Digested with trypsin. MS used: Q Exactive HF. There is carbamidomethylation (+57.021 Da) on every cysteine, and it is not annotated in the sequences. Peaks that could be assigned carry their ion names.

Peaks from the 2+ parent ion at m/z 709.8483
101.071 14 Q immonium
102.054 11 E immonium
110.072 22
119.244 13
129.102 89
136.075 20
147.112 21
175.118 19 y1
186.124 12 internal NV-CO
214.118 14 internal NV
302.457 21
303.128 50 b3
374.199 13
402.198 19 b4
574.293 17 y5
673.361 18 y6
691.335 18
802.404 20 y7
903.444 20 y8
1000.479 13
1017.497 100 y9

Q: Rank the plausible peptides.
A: TSNVNTEVQSSPR
Confidence in the match: very high, 99%